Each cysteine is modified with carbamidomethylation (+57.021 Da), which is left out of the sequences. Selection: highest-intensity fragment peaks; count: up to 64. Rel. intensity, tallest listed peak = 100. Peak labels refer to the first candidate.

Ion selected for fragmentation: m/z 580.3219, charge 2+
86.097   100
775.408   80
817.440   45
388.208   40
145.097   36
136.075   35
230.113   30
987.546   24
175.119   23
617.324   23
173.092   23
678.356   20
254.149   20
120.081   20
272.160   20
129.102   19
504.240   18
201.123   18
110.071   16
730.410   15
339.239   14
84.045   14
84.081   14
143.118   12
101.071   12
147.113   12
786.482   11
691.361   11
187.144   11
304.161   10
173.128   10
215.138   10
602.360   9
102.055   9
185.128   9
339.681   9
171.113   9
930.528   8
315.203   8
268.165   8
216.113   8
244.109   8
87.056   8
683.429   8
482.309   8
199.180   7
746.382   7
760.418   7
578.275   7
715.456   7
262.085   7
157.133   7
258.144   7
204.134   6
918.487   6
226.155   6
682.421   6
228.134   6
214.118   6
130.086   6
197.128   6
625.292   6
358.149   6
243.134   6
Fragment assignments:
imm(E-18)	84.05
imm(L/I)	86.10
imm(E)	102.06
a(2)	145.10
b(2)	173.09
y(1)	175.12
b(3)	230.11
internal GLS	258.14
y(2)	304.16
y(4)	504.24
y(5)	617.32
y(6)	730.41
y(7)	817.44
y(8)	930.53
y(9)	987.55
Matches:
  TAGLSLLAEER, 0.99
Elemental formula: C49H86N14O18
Calculated mass: 1158.6245 Da
Error: +4.1 ppm
From protein: N-terminal Xaa-Pro-Lys N-methyltransferase 1 (Ntmt1, Q8R2U4)
Protein positions: 196-206
Measured neutral mass: 1158.629 Da
Stretches of unproven order: T1-A2, A8-E9
Probable co-eluting peptide: GWNILTNSEK, charge 2, m/z 581.30; its peaks: y(1) 147.11, b(2) 244.11, b(3) 358.15, y(5) 578.28, y(6) 691.36, y(8) 918.49

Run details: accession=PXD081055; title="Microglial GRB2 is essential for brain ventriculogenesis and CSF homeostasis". Sampled organism(s): Mus musculus. Whole brain lysed in RIPA, reduced, alkylated, chloroform/methanol precipitated, LysC/trypsin digested, C18 desalted; nanoLC (nanoACQUITY C18, 180 min gradient) on Q Exactive Plus, data-dependent top-20 HCD, label-free quantification. The sample: material: whole brain; genotype: microglia-specific Grb2 knockout (Cx3cr1-Cre Grb2 fl/fl); health: hydrocephalus. Enzyme used for proteolysis: trypsin. MS2 spectra: HCD, acquired on Q Exactive Plus.